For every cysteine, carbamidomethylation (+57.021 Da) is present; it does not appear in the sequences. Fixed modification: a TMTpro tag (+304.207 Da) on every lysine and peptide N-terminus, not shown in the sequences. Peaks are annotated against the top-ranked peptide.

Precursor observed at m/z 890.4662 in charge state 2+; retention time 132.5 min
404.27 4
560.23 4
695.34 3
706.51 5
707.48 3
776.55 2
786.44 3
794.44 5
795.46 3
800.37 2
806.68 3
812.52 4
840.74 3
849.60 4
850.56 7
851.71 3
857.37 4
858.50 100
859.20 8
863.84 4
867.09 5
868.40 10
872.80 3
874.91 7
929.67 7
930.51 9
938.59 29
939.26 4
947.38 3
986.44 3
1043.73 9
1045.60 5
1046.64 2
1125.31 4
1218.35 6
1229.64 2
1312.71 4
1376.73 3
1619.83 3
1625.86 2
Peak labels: 930.51 (y8+), 1045.60 (y9+ +D), 1229.64 (y11+ +AL), 1376.73 (y12+ +M[Oxidation]), 404.27 (b1+ +V), 850.56 (b5+), 800.37 (y7-NH3+), 851.71 (b5+ M+1), 1046.64 (y9+ M+1)
Proposed peptide: VM[Oxidation]ALDIFSSYTGR (prob. 90%)
Formula: C73[13C]7H127N17[15N]2O24S
Explained intensity: 13%
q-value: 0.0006
Protein match: Multiple PDZ domain protein (MPDZ, O75970)
Location: 1108-1120
Taxon: Homo sapiens
Observed mass: 1778.918 Da
Residues the ladder does not order: A3-L4, I6-R13

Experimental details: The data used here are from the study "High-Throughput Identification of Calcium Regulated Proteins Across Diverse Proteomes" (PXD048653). The material is from Homo sapiens. Recorded for this sample: strain: HEK293T; material: cell lysate, soluble fraction after heating; treatment: thermal gradient 42-62 °C (PISA); fraction: 3. Enzyme used for proteolysis: trypsin. Fragmentation was carried out by CID, with Orbitrap Eclipse as the instrument. Fragments were measured at unit resolution, so match them within 0.5 m/z.